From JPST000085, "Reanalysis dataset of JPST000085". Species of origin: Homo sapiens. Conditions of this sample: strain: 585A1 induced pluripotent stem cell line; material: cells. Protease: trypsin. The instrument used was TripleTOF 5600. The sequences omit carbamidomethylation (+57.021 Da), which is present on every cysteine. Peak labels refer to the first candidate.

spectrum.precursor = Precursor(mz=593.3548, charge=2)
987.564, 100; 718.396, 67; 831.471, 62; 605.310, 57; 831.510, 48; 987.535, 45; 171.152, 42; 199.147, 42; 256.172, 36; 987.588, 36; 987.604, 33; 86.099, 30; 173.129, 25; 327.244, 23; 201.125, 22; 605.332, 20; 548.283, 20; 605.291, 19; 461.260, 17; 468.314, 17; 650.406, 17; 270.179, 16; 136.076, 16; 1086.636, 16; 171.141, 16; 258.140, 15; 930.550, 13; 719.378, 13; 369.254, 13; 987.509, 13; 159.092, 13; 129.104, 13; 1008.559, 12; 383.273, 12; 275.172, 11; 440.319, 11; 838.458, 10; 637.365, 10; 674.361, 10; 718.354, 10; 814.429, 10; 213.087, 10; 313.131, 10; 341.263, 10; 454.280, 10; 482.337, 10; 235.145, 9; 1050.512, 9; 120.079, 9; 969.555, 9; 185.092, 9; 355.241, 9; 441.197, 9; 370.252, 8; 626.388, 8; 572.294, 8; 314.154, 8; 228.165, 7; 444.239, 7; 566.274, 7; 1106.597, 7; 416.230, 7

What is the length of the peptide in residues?
Residues: 11.

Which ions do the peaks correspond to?
275.172 y2, 548.283 y4, 605.310 y5, 718.396 y6, 831.471 y7, 930.550 y8, 987.564 y9, 1086.636 y10, 199.147 b2, 468.314 b5, 129.104 y1-H2O, 258.140 y2-NH3, 969.555 y9-H2O, 171.152 a2, 369.254 VGVL internal, 86.099 L/I immonium, 159.092 W immonium

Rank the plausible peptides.
#1 VVGVLLGSWQK (confidence 99%)

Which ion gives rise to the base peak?
Peak at m/z 987.564, assigned y9: the last 9 residues (GVLLGSWQK), charge 1+.

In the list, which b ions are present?
b2 and b5.

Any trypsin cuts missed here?
Missed cleavages: none.